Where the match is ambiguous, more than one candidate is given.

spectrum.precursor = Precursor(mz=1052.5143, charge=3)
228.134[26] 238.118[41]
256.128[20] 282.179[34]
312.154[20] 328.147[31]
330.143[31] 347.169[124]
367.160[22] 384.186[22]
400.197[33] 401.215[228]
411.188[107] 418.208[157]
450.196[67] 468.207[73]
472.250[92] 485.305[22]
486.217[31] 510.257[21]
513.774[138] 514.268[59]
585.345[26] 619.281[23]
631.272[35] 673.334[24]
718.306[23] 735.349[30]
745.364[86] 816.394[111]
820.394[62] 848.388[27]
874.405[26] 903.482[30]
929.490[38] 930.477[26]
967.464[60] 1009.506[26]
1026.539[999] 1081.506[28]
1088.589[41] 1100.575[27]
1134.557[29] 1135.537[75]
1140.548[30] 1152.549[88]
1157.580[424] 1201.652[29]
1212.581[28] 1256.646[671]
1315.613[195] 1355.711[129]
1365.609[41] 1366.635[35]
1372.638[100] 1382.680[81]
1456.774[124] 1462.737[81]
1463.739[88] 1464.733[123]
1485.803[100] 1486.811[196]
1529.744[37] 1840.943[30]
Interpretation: QAFAPASFFNAYGPTETVVMPLAC[Carbamidomethyl]LAPER - 98%
Monoisotopic mass: 3154.5256 Da
Intensity explained: 73%
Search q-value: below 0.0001
From protein: PvdL (pvdL, Q9I157)
Organism: Pseudomonas aeruginosa
Measured neutral mass: 3154.521 Da
Marked peaks: 238.12 int(PAS-H2O); 256.13 int(PAS); 282.18 int(PLA); 328.15 int(PTE); 330.14 b3-NH3; 347.17 b3; 384.19 y3-NH3; 400.20 b4-H2O; 401.22 y3; 418.21 b4; 472.25 y4; 513.77 y9(2+); 585.35 y5; 673.33 b7; 745.36 y6; 816.39 y7; 820.39 b8; 929.49 y8; 967.46 b9; 1009.51 y9-NH3; 1026.54 y9; 1081.51 b10; 1134.56 b11-H2O; 1135.54 b11-NH3; 1140.55 y10-NH3; 1152.55 b11; 1157.58 y10; 1256.65 y11; 1315.61 b12; 1355.71 y12; 1372.64 b13; 1456.77 y13; 1840.94 y17

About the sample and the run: This sample is of Pseudomonas aeruginosa PAO1 origin. Conditions of this sample: strain: PAO1; material: cell lysate; medium: iron-starvation medium. Cleaved with trypsin. Data were collected on Q Exactive.